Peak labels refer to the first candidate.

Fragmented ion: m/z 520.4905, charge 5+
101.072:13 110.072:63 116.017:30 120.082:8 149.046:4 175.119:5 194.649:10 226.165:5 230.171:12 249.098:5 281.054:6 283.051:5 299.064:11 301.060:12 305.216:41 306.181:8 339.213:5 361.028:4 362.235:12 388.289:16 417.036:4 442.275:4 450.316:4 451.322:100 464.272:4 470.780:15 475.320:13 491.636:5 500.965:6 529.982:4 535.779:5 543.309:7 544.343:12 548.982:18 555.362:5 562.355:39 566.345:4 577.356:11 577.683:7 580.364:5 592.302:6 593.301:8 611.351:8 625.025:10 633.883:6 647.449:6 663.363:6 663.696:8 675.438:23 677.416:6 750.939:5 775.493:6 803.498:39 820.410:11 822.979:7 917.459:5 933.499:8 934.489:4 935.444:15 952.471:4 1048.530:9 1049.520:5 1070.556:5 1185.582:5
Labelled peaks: 451.322 (y1); 226.165 (y1^2); 611.351 (y2); 306.181 (y2^2); 362.235 (b1); 475.320 (b2); 562.355 (b3); 675.438 (b4); 803.498 (b5); 470.780 (b6^2); 633.883 (b9^2); 750.939 (b11^2); 500.965 (b11^3); 529.982 (b12^3); 822.979 (b13^2); 548.982 (b13^3); 625.025 (b15^3); 663.363 (b16^3); 544.343 (b3-H2O); 647.449 (a4); 464.272 (int. HIGR); 101.072 (immonium Q); 110.072 (immonium H); 305.216 (intact tag); 663.696 (b16^3 iso1)
First choice: [TMTpro]-GLSLQHIGRPHSGIDDC[Carbamidomethyl]K[TMTpro]
Match probability: 99%
Modified residues: a TMTpro tag on the N-terminus, carbamidomethylation on C17 and a TMTpro tag on K18; Formula: C99[13C]14H186N30[15N]4O33S; Precursor mass error: +6.4 ppm; Matched intensity: 62%; Bonds covered: 13 of 17; From protein: ERI1 exoribonuclease 3 (Eri3, Q8C460); Position in protein: 297-314; Species: Mus musculus; Order taken from the database: I7-R9, P10-H11, I14-D15

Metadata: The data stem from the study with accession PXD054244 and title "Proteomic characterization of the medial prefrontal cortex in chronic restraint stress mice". Sample: Mus musculus. The proteins underwent trypsin digestion. Acquisition instrument: Orbitrap Fusion Lumos.